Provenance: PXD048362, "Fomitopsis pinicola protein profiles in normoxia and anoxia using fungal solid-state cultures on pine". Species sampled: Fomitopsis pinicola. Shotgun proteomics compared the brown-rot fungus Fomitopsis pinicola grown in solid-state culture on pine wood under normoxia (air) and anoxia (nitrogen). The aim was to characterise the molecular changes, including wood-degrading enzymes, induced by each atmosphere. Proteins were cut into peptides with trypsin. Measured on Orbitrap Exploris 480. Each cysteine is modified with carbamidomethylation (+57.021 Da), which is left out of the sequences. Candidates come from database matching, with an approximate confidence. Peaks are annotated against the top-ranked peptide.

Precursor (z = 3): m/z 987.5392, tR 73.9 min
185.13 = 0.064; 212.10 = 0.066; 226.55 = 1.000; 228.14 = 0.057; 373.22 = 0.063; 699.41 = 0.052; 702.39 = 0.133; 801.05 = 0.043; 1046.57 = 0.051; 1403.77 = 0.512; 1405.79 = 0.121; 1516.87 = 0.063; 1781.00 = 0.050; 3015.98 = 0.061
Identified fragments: y_3 +PTR at 373.22, y_14 at 1403.77, y_14²⁺ at 702.39, y_15 +I at 1516.87, y_17 +TY at 1781.00, b_2 +AI at 185.13, b_7 at 699.41, y_4-NH3²⁺ at 228.14, int NP at 212.10
ID: AIVQSLSGNPNVTYIPSGGGHVLLNVPTR
How sure: 60%
Runners-up: anything else 40%
Observed mass: 2959.596 Da